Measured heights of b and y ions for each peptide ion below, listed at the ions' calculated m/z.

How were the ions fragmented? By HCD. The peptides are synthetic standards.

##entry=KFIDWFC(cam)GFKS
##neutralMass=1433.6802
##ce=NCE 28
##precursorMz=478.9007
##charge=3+
mz,Abund,assignment
106.050,6,y(1)
219.621,2,y(4) 2+
234.145,20,y(2)
276.171,10,b(2)
299.636,26,y(5) 2+
345.684,3,b(5) 2+
373.171,10,y(6) 2+
381.213,5,y(3)
389.255,11,b(3)
419.218,3,b(6) 2+
438.235,49,y(4)
466.210,1,y(7) 2+
504.282,21,b(4)
580.266,4,y(9) 2+
598.265,100,y(5)
690.361,60,b(5)
745.334,14,y(6)
837.429,25,b(6)
1054.481,1,b(8)
1201.550,2,b(9)
END

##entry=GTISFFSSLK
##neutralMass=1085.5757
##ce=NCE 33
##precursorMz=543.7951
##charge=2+
mz,Abund,assignment
147.113,9,y(1)
159.076,11,b(2)
260.197,7,y(2)
347.229,9,y(3)
359.193,3,b(4)
434.261,16,y(4)
581.329,25,y(5)
728.398,35,y(6)
815.430,100,y(7)
928.514,22,y(8)
END

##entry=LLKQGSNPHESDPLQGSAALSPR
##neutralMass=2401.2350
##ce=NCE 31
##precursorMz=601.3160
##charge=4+
mz,Abund,assignment
175.119,7,y(1)
227.175,5,b(2)
236.648,2,y(4) 2+
272.172,8,y(2)
307.685,2,y(6) 2+
355.270,1,b(3)
359.204,29,y(3)
436.218,8,b(12) 3+
443.741,3,y(9) 2+
468.569,4,b(13) 3+
472.288,43,y(4)
483.329,3,b(4)
488.272,3,b(9) 2+
543.325,58,y(5)
548.950,5,b(15) 3+
552.793,2,b(10) 2+
567.957,8,b(16) 3+
596.309,2,b(11) 2+
614.362,31,y(6)
653.823,100,b(12) 2+
701.394,14,y(7)
702.349,64,b(13) 2+
714.360,1,y(14) 2+
741.425,6,b(7)
758.416,63,y(8)
758.891,58,b(14) 2+
822.921,8,b(15) 2+
831.416,2,y(16) 2+
851.431,7,b(16) 2+
886.474,26,y(9)
930.466,2,b(18) 2+
965.984,3,b(19) 2+
1104.580,3,b(10)
1306.639,3,b(12)
END

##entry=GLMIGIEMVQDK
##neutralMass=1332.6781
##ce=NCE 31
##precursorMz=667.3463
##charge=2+
mz,Abund,assignment
147.113,4,y(1)
171.113,19,b(2)
262.140,8,y(2)
302.153,49,b(3)
390.198,17,y(3)
415.237,4,b(4)
431.721,1,y(7) 2+
472.259,6,b(5)
489.267,14,y(4)
516.773,3,y(9) 2+
620.307,18,y(5)
749.350,29,y(6)
862.434,16,y(7)
919.455,100,y(8)
1032.539,29,y(9)
1072.553,1,b(10)
1163.580,9,y(10)
END

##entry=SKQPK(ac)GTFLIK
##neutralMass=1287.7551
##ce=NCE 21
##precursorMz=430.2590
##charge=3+
mz,Abund,assignment
147.113,15,y(1)
216.134,22,b(2)
260.197,9,y(2)
260.678,3,y(4) 2+
306.179,35,b(5) 2+
311.202,4,y(5) 2+
334.690,3,b(6) 2+
339.713,1,y(6) 2+
344.193,29,b(3)
373.281,8,y(3)
385.214,3,b(7) 2+
424.766,11,y(7) 2+
441.246,8,b(4)
458.748,2,b(8) 2+
473.292,53,y(8) 2+
515.290,5,b(9) 2+
520.349,18,y(4)
537.321,12,y(9) 2+
571.832,2,b(10) 2+
601.369,30,y(10) 2+
611.351,3,b(5)
621.397,11,y(5)
668.373,2,b(6)
678.419,100,y(6)
769.420,2,b(7)
848.524,4,y(7)
916.489,2,b(8)
945.577,3,y(8)
1029.573,4,b(9)
END

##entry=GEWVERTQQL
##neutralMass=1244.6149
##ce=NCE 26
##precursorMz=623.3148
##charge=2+
mz,Abund,assignment
132.102,14,y(1)
187.071,25,b(2)
260.160,20,y(2)
373.151,56,b(3)
472.219,22,b(4)
557.767,50,b(9) 2+
645.368,18,y(5)
757.363,40,b(6)
774.410,100,y(6)
873.479,89,y(7)
986.469,88,b(8)
1059.558,52,y(8)
END

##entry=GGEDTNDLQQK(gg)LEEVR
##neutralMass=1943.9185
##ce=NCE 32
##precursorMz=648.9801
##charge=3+
mz,Abund,assignment
115.050,30,b(2)
175.119,24,y(1)
244.093,14,b(3)
274.187,47,y(2)
359.120,10,b(4)
403.230,33,y(3)
444.251,20,y(6) 2+
460.167,8,b(5)
508.280,7,y(7) 2+
532.273,77,y(4)
572.309,6,y(8) 2+
628.852,7,y(9) 2+
645.357,100,y(5)
686.365,9,y(10) 2+
689.237,4,b(7)
743.386,7,y(11) 2+
793.910,7,y(12) 2+
851.424,10,y(13) 2+
887.495,39,y(6)
1015.553,50,y(7)
1143.612,34,y(8)
1256.696,9,y(9)
1371.723,8,y(10)
END

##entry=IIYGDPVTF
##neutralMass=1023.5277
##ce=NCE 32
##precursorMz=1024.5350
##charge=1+
mz,Abund,assignment
166.086,8,y(1)
227.175,81,b(2)
267.134,100,y(2)
366.202,7,y(3)
390.239,9,b(3)
447.260,6,b(4)
463.255,98,y(4)
562.287,28,b(5)
578.282,4,y(5)
659.340,7,b(6)
758.408,9,b(7)
798.367,5,y(7)
859.456,2,b(8)
END

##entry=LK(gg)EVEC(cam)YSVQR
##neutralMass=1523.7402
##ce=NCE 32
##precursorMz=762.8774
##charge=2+
mz,Abund,assignment
175.119,7,y(1)
303.178,6,y(2)
356.229,10,b(2)
402.246,4,y(3)
485.272,13,b(3)
489.278,11,y(4)
584.340,5,b(4)
652.341,10,y(5)
706.335,12,y(10) 2+
713.383,2,b(5)
812.372,25,y(6)
941.415,48,y(7)
1040.483,51,y(8)
1169.526,100,y(9)
1411.663,2,y(10)
END

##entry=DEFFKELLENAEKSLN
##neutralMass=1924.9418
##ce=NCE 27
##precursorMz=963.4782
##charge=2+
mz,Abund,assignment
133.061,14,y(1)
245.077,40,b(2)
246.145,8,y(2)
333.177,8,y(3)
392.145,72,b(3)
461.272,47,y(4)
539.214,26,b(4)
590.314,22,y(5)
633.306,5,b(10) 2+
661.352,19,y(6)
667.309,10,b(5)
668.825,7,b(11) 2+
694.375,13,y(12) 2+
767.909,17,y(13) 2+
775.394,40,y(7)
796.351,40,b(6)
840.909,98,b(14) 2+
897.451,100,b(15) 2+
904.437,37,y(8)
905.965,29,y(15) 2+
909.435,51,b(7)
1017.521,31,y(9)
1022.519,34,b(8)
1130.605,17,y(10)
1151.562,23,b(9)
1259.648,19,y(11)
1265.605,6,b(10)
1336.642,7,b(11)
1387.743,7,y(12)
1465.685,7,b(12)
END

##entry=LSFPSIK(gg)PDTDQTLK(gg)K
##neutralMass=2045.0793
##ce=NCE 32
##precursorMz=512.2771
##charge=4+
mz,Abund,assignment
147.113,42,y(1)
201.123,58,b(2)
302.195,4,y(4) 2+
348.192,10,b(3)
366.224,6,y(5) 2+
389.251,75,y(2)
445.245,9,b(4)
474.261,10,y(7) 2+
502.335,55,y(3)
532.277,16,b(5)
566.972,7,y(13) 3+
580.301,100,y(9) 2+
603.382,64,y(4)
645.361,12,b(6)
701.370,38,y(10) 2+
731.441,31,y(5)
801.428,6,y(12) 2+
846.468,20,y(6)
849.955,25,y(13) 2+
947.516,25,y(7)
1062.543,22,y(8)
1159.595,39,y(9)
END